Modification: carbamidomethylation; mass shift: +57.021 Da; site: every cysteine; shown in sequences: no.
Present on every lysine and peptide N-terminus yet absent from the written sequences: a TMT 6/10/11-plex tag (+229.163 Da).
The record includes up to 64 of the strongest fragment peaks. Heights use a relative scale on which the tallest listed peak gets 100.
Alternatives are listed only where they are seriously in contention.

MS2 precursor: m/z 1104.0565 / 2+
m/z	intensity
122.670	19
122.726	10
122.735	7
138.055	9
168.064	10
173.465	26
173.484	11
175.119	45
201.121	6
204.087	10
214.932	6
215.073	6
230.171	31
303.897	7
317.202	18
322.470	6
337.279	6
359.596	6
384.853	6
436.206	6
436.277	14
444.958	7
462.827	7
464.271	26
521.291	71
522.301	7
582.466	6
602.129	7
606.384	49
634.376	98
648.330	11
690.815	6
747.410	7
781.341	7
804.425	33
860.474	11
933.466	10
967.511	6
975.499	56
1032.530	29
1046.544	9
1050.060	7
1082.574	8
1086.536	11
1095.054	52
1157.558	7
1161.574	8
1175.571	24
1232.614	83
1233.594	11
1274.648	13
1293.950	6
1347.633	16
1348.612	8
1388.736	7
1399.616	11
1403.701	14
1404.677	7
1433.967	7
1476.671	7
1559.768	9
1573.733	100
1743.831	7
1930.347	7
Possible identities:
#1 SFGLPEDAEVEGVSASLDR, very high, 99%
Modifications: only the fixed ones
Molecular formula: C92[13C]4H152N23[15N]O35
Mass error: +1.3 ppm
Cleavages seen: 14 of 18
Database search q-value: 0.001
Neutral mass: 2206.098 Da
Identified fragments: y15+ (1573.733), b4+ (634.376), y12+ (1232.614), b3+ (521.291), b7+ (975.499), parent-H2O++ (1095.054), a4+ (606.384), y1+ (175.119), y8+ (804.425), tag ion (230.171), y10+ (1032.530), b2+ (464.271), b9+ (1175.571), b1+ (317.202), y13+ (1347.633), a2+ (436.277), b11+ (1403.701), b10+ (1274.648), y6+ (648.330), b6+ (860.474), y9+ (933.466), b13+ (1559.768), b8+ (1046.544), y11+ (1161.574), y7+ (747.410), b9-H2O+ (1157.558), y17+ (1743.831), y14+ (1476.671), internal SL (201.121)

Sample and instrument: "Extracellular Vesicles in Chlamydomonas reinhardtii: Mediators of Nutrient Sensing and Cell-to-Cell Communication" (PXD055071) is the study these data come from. Organism of origin: Chlamydomonas reinhardtii. Sample details: material: extracellular vesicles from culture medium. Digestion of the proteins employed trypsin. Run on Orbitrap Fusion, fragmented with HCD.